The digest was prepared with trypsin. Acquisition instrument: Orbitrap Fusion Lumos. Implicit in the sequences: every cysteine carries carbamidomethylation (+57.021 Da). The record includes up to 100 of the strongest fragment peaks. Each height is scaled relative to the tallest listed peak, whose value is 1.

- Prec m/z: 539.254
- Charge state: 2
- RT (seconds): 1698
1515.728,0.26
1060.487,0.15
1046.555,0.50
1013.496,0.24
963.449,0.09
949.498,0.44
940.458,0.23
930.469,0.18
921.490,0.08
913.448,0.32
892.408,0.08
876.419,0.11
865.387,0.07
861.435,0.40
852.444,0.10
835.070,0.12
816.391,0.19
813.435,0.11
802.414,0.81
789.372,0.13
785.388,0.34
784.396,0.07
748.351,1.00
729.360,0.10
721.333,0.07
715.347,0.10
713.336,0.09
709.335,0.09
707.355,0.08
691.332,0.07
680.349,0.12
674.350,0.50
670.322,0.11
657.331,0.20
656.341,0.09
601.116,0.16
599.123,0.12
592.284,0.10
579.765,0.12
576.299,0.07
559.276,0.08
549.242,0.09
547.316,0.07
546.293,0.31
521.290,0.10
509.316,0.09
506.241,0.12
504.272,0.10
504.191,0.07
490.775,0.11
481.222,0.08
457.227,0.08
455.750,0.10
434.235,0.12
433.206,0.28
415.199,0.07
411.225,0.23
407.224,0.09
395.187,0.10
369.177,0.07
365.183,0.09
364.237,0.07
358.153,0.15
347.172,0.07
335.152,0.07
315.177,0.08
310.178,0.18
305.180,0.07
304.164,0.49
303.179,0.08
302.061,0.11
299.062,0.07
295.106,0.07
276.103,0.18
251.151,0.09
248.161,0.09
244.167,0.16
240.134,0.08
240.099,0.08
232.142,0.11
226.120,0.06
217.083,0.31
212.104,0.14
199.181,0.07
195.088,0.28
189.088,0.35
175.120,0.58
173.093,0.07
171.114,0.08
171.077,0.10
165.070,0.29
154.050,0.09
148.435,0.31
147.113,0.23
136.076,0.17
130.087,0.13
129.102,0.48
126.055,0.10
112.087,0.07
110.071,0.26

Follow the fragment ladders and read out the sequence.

The uncharged mass of the precursor at m/z 539.254 (2+) is 1076.493 Da.

With water plus a proton (19.018) as the starting point, the y ladder from the C-terminus reads:
y1 175.120: +156.102 = R
y2 304.164: +129.044 = E
y3 433.206: +129.042 = E
y4 546.293: +113.087 = L/I
y5 674.350: +128.057 = Q
y6 802.414: +128.064 = Q
y7 930.469: +128.055 = Q
The last y ion falls 147.03 short of MH+, which corresponds to M(+15.99)

The peptide comes out as M[Oxidation]QQQLEER, calculated mass 1076.492 Da. The ladders do not distinguish L from I.

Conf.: 99%
What each peak is: y1 +R 175.120, y2 +E 304.164, y3 +E 433.206, y4 +L 546.293, y5 +Q 674.350, y6 +Q 802.414, y7 +Q 930.469, b2 +M[Oxidation]Q 276.103, y3-H2O 415.199, y5-H2O 656.341, y5-NH3 657.331, y6-H2O 784.396, y6-NH3 785.388, y7-NH3 913.448, y7-NH3++ 457.227, b2-CH4SO 212.104, Imm-R-NH3 112.087